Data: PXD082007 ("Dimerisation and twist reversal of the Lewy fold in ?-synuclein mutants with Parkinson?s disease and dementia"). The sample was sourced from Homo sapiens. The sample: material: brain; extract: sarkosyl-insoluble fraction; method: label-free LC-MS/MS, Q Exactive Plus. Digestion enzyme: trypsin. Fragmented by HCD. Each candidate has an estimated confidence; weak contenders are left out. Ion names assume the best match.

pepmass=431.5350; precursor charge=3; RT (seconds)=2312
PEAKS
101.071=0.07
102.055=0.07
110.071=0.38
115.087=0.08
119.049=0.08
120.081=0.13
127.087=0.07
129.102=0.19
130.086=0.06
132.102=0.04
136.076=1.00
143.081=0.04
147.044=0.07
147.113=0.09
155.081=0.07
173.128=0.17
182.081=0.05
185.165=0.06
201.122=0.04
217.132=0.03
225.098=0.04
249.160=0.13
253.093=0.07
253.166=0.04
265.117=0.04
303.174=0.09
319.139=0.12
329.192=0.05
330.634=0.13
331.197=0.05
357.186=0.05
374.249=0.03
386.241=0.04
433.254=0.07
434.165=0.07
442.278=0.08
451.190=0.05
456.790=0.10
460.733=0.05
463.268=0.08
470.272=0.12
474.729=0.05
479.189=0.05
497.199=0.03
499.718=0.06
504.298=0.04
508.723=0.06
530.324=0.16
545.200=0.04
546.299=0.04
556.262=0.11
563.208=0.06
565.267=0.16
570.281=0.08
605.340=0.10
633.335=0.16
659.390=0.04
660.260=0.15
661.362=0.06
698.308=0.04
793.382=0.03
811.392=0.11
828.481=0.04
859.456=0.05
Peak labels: 102.06 imm E | 110.07 imm H | 136.08 imm Y | 182.08 y1 | 217.13 b3^2+ | 225.10 int(DH-28) | 249.16 a2 | 253.09 int(DH) | 319.14 y2 | 330.63 y5^2+ | 357.19 b6-17^2+ | 433.25 b3 | 434.17 y3 | 470.27 int(LRAE) | 479.19 int(PEDH) | 499.72 y8-18^2+ | 504.30 b4 | 508.72 y8^2+ | 545.20 y4-18 | 556.26 b9^2+ | 563.21 y4 | 565.27 y9^2+ | 605.34 a5 | 633.34 b5 | 660.26 y5
Best hit: YLRAEPEDHY
Match probability: 99%
PTMs: none; Chemical formula: C58H81N15O19; Monoisotopic mass: 1291.5833 Da; Precursor mass error: -0.1 ppm; Intensity explained: 55%; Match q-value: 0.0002; Specificity: one end was not made by the enzyme